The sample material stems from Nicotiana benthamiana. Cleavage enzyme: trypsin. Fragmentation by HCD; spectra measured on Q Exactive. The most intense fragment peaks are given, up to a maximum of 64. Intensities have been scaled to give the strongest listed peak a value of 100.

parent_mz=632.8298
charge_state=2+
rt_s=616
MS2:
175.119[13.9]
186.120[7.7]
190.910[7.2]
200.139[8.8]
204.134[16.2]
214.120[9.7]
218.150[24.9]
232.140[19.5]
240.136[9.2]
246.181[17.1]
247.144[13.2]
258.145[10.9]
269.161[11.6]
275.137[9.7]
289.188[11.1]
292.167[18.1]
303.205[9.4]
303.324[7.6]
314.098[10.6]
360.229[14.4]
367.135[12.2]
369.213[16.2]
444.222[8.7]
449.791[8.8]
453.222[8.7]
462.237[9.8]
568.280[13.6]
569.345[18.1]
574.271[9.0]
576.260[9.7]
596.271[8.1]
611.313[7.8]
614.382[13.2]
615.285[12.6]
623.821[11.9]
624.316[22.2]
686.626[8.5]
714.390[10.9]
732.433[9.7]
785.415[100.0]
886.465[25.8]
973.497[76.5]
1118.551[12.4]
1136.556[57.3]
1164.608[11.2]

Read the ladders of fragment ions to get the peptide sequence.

A neutral mass of 1263.645 Da follows from the precursor at m/z 632.8298 with charge 2+.

y ladder, read from the C-terminal end, beginning with water plus a proton (19.018):
y2 218.150: +199.132 = a gap that may be A + K (this step gives no order)
y3 289.188: +71.038 = A
y4 360.229: +71.041 = A
y(n) 785.415: +425.186 = a gap, not read here
y(n) 886.465: +101.050 = T
y(n) 973.497: +87.032 = S
y(n) 1136.556: +163.059 = Y
MH+ minus the last y ion: 128.10 = K

b-ion series, N-terminus onward, starting at 1.007 (a proton):
b2 292.167: +291.160 = a gap that may be K + Y (this step gives no order)
b(n) 1118.551: +826.384 = a gap, not read here
Step from the final b ion to the whole peptide (MH+ - H2O): 128.09 = K

From b 1118.551, y 218.150 and the neutral mass: 71.04 = A

Reading, N- to C-terminus: KYST<425.186>AAAK (unresolved stretches are given as masses).

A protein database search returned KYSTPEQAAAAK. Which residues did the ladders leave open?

425.186: PEQA, 425.191 by calculation
The peptide's calculated mass is 1263.646 Da.

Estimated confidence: firm, 99%
Fragment annotation: y2-H2O 200.139, int AAA 214.120, y2 218.150, b2-NH3 275.137, y3 289.188, b2 292.167, y4 360.229, b8-H2O++ 444.222, b8++ 453.222, b4-H2O 462.237, prec-H2O++ 623.821, prec-NH3++ 624.316, y8 785.415, y9 886.465, y10 973.497, b11 1118.551, y11 1136.556